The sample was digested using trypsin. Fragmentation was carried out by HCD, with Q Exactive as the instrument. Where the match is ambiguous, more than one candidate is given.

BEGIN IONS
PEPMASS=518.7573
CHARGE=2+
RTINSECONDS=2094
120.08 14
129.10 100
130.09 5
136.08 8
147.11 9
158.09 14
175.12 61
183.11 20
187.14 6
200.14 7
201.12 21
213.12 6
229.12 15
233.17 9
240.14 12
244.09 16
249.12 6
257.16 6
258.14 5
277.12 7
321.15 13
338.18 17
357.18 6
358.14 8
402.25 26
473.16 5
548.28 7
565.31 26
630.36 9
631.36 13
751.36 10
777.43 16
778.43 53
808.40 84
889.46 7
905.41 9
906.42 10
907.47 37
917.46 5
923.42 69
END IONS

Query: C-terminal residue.
R = arginine.

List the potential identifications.
IDGGENIYR, probability 0.99

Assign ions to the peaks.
[(136.08, "imm Y"), (158.09, "y1-NH3+"), (175.12, "y1+"), (201.12, "a2+"), (229.12, "b2+"), (244.09, "EN internal"), (258.14, "a3+"), (321.15, "y2-NH3+"), (338.18, "y2+"), (357.18, "ENI internal"), (358.14, "GGEN internal"), (548.28, "y4-NH3+"), (565.31, "y4+"), (808.40, "y7+"), (905.41, "y8-H2O+"), (906.42, "y8-H2O+ isotope"), (923.42, "y8+")]

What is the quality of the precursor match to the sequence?
Taking 518.7565 as the calculated m/z, the error equals +1.5 ppm.

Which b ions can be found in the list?
b2.

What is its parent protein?
BNR domain protein (TDE_2709, Q73J67), residues 117 to 125.